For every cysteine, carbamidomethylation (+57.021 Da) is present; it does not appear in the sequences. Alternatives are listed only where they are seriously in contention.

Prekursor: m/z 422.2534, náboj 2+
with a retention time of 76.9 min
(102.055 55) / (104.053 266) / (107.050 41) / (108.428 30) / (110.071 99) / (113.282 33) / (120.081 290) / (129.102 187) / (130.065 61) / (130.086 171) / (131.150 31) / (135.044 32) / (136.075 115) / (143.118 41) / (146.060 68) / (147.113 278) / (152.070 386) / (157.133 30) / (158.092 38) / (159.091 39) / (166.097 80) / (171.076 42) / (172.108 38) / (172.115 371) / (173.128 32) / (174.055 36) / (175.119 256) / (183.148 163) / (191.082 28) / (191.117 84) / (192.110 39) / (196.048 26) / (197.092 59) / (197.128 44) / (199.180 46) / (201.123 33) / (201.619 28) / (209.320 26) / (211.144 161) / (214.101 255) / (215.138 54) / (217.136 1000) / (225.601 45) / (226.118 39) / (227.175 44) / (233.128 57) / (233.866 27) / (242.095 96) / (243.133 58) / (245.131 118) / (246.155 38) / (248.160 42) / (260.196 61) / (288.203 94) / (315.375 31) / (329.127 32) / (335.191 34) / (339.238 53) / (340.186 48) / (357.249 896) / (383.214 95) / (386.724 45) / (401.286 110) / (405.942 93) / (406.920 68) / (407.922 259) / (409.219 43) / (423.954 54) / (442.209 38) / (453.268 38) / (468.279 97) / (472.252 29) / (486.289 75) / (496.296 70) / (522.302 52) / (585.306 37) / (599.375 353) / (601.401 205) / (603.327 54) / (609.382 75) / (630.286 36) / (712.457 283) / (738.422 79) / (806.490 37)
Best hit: MLLEPLK, 0.99
Modifications: none | Precursor error: -1.6 ppm | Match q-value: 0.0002
Marked peaks:
147.113 y1
260.196 y2
357.249 y3
486.289 y4
599.375 y5
712.457 y6
245.131 b2
129.102 y1-H2O
130.086 y1-NH3
339.238 y3-H2O
468.279 y4-H2O
217.136 a2
340.186 int LEP
453.268 int LLEP
102.055 immonium E
104.053 immonium M

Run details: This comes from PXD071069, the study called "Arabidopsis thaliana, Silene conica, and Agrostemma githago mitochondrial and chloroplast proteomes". Sample details: organism: Arabidopsis thaliana; strain: Col-0; material: purified chloroplasts from rosette leaves; time: about 9 weeks after sowing; medium: potting mix, short day (10 h light); extract: PreOmics iST lysis, S-trap tryptic digest. Proteolytic enzyme: trypsin. Spectra were recorded on Q Exactive HF using HCD fragmentation.